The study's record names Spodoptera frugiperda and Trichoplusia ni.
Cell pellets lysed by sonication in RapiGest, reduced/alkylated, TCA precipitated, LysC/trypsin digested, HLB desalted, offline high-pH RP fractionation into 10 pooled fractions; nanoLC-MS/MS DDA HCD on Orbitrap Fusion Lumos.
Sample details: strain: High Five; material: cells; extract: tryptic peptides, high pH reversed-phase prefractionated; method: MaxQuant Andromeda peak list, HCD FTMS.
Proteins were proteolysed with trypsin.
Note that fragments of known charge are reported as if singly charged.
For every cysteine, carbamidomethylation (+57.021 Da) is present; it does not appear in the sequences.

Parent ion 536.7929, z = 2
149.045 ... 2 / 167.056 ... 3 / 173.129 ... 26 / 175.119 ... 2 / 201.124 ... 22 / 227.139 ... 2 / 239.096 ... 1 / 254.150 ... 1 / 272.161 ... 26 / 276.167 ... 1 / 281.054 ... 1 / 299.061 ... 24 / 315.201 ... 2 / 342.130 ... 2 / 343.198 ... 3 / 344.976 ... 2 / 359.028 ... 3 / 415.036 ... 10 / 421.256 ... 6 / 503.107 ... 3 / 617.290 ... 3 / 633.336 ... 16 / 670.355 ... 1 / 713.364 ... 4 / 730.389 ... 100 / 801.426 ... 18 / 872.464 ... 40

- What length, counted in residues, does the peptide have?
  10 residues.

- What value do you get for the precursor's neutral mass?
  The value is 1071.571 Da, the product of (m/z − 1.00728) and 2.

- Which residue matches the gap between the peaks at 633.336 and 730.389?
  The gap equals 97.053 and corresponds to proline (P), which has a residue mass of 97.053.

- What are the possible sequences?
  SLAAPPDFVR
Confidence: firm

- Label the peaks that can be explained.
  a2 173.129
y1 175.119
b2 201.124
b3-H2O 254.150
b3 272.161
a4 315.201
b4 343.198
y3 421.256
y5 633.336
y6-NH3 713.364
y6 730.389
y7 801.426
y8 872.464

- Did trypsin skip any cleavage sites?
  No, none.

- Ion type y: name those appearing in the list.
  y1, y3, y5, y6, y7 and y8.